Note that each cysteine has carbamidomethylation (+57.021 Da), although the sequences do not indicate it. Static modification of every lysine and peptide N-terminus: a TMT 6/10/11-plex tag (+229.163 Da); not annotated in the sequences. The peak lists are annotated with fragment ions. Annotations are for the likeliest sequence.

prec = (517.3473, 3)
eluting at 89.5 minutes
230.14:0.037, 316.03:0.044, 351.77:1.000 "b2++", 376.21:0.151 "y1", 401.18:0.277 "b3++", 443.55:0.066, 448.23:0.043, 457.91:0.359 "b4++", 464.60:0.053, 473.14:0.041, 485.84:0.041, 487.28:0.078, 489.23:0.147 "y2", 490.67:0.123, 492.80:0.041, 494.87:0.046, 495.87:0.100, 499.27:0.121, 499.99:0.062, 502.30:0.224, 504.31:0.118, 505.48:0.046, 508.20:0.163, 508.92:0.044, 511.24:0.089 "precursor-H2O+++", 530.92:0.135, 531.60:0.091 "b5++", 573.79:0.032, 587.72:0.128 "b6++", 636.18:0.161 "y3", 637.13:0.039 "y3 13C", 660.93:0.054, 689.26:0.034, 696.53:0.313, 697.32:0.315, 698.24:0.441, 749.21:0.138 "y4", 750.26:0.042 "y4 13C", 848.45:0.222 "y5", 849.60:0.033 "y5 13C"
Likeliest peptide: KDVLFLK
Probability: 70%
Not ruled out: KDVIFLK [30%]
These differ only by I and L, which have the same mass.

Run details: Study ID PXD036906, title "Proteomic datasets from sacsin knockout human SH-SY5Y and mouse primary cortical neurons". The material is from Mus musculus. Enzyme: trypsin. MS2 fragmentation method: CID. Fragments were measured at unit resolution, so match them within 0.5 m/z.